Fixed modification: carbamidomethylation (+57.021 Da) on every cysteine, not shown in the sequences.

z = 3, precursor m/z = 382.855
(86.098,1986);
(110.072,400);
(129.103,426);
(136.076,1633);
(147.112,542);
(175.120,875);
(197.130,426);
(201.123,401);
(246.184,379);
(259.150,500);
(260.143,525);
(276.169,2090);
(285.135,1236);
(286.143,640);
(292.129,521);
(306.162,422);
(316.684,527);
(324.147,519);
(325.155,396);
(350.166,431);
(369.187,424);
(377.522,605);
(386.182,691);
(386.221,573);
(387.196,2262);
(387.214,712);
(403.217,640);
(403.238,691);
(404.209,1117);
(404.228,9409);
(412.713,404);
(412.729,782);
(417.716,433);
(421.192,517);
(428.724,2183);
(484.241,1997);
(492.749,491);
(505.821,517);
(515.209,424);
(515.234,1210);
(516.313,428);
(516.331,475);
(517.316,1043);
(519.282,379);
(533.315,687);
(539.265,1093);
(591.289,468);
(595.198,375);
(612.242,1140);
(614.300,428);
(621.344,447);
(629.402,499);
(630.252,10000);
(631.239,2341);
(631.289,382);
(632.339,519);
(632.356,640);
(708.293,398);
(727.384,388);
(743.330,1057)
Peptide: HFTEDIQTR [99%]
Modifications: none
Bond coverage: 7 of 8
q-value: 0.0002
Residues the ladder does not order: H1-F2
Fragment annotation: [(86.10, "immonium L/I"), (110.07, "immonium H"), (175.12, "y1"), (276.17, "y2"), (285.14, "b2"), (386.18, "b3"), (386.22, "y3-H2O"), (387.20, "y3-NH3"), (404.23, "y3"), (515.23, "b4"), (517.32, "y4"), (612.24, "b5-H2O"), (630.25, "b5"), (632.34, "y5"), (743.33, "b6")]

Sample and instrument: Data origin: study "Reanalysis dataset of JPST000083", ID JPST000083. Species sampled: Homo sapiens. iPSC protein digest analysed without prefractionation on a two-meter monolithic silica C18 capillary column coupled to a TripleTOF 5600; data searched with ProteinPilot, X!Tandem and Comet against UniProt/Swiss-Prot human. Conditions of this sample: strain: 414C2 induced pluripotent stem cell line; material: cells. Digestion of the proteins employed trypsin. MS instrument: TripleTOF 5600.